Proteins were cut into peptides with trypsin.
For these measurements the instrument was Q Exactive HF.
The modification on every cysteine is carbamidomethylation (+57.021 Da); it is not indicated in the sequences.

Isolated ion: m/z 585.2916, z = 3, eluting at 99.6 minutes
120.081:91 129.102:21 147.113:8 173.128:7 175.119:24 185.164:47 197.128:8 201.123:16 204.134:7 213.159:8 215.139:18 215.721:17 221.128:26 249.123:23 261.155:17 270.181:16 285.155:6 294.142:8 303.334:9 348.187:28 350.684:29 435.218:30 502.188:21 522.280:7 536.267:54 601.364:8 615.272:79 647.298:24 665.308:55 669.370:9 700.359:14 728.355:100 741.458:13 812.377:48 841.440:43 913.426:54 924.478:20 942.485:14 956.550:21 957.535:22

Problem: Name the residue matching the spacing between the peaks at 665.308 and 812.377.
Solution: Delta = 147.069; match: phenylalanine (F) (residue mass 147.068).

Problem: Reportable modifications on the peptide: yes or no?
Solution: Yes, the peptide bears deamidation on N1.

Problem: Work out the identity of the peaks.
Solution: {"120.081": "F immonium", "129.102": "y1-H2O", "147.113": "y1", "197.128": "internal LT-H2O", "204.134": "y2", "215.139": "internal LT", "221.128": "internal TF-CO", "249.123": "internal TF", "261.155": "y3", "348.187": "y4", "435.218": "y5", "502.188": "b4", "536.267": "y6", "615.272": "b5", "647.298": "y7-H2O", "665.308": "y7", "700.359": "a6", "728.355": "b6", "812.377": "y8", "841.440": "b7", "913.426": "y9", "924.478": "b8-H2O", "942.485": "b8"}

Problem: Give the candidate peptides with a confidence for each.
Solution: N(deam)DRDLILTFETSSGGK
Posterior probability: 95%

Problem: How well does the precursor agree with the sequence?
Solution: Theoretical m/z = 585.2916, thus error = 0.0 ppm.